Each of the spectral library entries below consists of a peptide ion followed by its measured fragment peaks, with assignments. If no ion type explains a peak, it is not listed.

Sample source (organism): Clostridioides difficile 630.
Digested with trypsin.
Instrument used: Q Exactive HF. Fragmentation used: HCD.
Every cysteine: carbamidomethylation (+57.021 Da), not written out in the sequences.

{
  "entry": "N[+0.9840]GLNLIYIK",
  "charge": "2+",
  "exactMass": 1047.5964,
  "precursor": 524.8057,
  "peakList": [[129.10,58,"y1-H2O"],[130.09,57,"y1-NH3"],[136.08,44,"Y immonium"],[143.12,36,"internal GL-CO"],[145.06,25,"a2"],[147.11,100,"y1"],[171.11,7,"internal GL"],[173.06,22,"b2"],[199.18,9,"internal LI-CO"],[200.14,25,"internal LN-CO"],[227.18,11,"internal LI"],[228.14,42,"internal LN"],[242.19,7,"y2-H2O"],[249.16,40,"internal IY-CO"],[258.14,30,"a3"],[260.20,57,"y2"],[268.13,6,"b3-H2O"],[277.15,28,"internal IY"],[285.16,9,"internal GLN"],[286.14,10,"b3"],[341.22,59,"internal LNL"],[383.16,24,"b4-NH3"],[390.24,13,"internal LIY"],[400.18,6,"b4"],[423.26,98,"y3"],[496.24,9,"b5-NH3"],[504.28,28,"internal NLIY"],[513.26,9,"b5"],[536.35,58,"y4"],[649.43,49,"y5"],[746.44,27,"y6-NH3"],[763.47,95,"y6"],[933.58,23,"y8"]]
}
How sure: secure, 99%

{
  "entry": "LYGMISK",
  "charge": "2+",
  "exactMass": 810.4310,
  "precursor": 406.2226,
  "peakList": [[104.05,7,"M immonium"],[129.10,22,"y1-H2O"],[130.09,14,"y1-NH3"],[136.08,100,"Y immonium"],[147.11,21,"y1"],[161.07,5,"internal GM-CO"],[173.13,3,"internal IS-CO"],[189.07,7,"internal GM"],[201.12,7,"internal IS"],[216.14,10,"y2-H2O"],[221.09,7,"internal YG"],[234.15,50,"y2"],[249.16,47,"a2"],[277.16,1,"b2"],[302.15,5,"internal GMI"],[329.22,1,"y3-H2O"],[334.18,3,"b3"],[347.23,17,"y3"],[352.13,17,"internal YGM"],[389.19,10,"internal GMIS"],[437.22,4,"a4"],[465.22,1,"b4"],[478.27,5,"y4"],[535.29,52,"y5"],[698.36,33,"y6"]]
}
How sure: secure, 99%